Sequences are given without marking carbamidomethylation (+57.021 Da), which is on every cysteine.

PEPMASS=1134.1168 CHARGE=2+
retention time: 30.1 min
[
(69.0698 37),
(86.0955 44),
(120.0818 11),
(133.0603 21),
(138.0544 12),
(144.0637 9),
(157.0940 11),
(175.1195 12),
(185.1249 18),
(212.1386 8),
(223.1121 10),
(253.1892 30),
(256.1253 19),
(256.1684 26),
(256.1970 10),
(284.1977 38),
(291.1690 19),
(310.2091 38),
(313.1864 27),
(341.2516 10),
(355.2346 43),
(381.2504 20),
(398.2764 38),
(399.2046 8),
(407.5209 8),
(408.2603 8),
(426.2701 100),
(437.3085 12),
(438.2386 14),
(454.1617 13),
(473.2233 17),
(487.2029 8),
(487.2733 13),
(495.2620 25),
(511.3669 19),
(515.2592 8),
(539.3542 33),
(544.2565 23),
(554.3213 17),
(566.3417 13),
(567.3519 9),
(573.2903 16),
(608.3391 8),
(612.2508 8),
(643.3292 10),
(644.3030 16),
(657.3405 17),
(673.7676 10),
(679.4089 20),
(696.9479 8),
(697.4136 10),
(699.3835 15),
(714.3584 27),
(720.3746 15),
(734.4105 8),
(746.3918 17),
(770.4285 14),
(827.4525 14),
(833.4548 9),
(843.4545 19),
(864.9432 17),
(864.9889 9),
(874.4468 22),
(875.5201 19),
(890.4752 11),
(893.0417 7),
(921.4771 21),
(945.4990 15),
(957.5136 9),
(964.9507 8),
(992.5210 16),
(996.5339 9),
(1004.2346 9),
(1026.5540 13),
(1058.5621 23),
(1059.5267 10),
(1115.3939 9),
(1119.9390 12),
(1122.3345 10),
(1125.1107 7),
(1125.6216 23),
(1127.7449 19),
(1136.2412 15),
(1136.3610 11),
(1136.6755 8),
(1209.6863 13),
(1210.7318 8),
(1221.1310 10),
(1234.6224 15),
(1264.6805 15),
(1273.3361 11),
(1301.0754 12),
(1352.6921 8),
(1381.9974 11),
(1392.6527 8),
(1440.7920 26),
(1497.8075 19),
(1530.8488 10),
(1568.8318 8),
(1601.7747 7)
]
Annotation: 291.1690 y3, 438.2386 y4, 495.2620 y5, 608.3391 y6, 874.4468 y8, 1058.5621 y10, 1440.7920 y14, 1497.8075 y15, 1568.8318 y16, 864.9432 y17^2, 921.4771 y18^2, 992.5210 y20^2, 284.1977 b3, 355.2346 b4, 426.2701 b5, 539.3542 b6, 699.3835 b7, 770.4285 b8, 827.4525 b9, 1209.6863 b13, 1530.8488 b16, 408.2603 b5-H2O, 256.1970 a3, 398.2764 a5, 1125.1107 p-H2O^2, 1125.6216 p-NH3^2, 256.1684 int IAA, 567.3519 int PTALLA, 86.0955 imm L/I, 120.0818 imm F
Best candidate: GLIAAICAGPTALLAHEIGFGSK [confident, 99%]
Modifications: only the fixed ones | Molecular formula: C102H167N27O29S | Monoisotopic mass: 2266.2144 Da | Explained intensity: 41% | Bond coverage: 14 of 22 | Source protein: protein deglycase (PARK7, A0A9L0SBB9) | Position in protein: 100-122 | Organism: Equus caballus | Measured neutral mass: 2266.219 Da

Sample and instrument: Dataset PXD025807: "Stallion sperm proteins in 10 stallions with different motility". Species of origin: Equus caballus. Conditions of this sample: material: spermatozoa; method: reversed-phase UHPLC, positive ESI, Q-TOF, auto MS/MS, label-free. Proteolysis: trypsin. Fragmented using CID.